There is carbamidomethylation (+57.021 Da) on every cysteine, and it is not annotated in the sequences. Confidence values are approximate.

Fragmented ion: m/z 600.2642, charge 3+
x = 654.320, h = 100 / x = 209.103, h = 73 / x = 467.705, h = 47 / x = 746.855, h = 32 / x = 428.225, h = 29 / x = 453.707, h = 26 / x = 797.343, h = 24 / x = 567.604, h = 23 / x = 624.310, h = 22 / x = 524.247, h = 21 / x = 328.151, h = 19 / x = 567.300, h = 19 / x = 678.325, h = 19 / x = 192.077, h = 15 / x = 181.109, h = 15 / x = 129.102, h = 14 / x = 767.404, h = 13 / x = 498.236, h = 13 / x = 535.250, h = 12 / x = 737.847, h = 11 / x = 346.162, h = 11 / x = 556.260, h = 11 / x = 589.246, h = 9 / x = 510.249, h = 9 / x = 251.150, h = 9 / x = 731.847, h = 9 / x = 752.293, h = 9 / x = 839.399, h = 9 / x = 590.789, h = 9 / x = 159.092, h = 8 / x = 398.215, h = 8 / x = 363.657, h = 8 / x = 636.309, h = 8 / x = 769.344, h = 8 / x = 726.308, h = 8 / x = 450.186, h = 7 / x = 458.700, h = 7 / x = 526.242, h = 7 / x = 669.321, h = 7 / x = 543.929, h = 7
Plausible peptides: unidentified

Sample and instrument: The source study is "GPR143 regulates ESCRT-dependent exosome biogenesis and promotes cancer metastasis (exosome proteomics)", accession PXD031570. Sample origin: Homo sapiens. Sample conditions: strain: MCF7; material: exosomes. Which instrument? Q Exactive.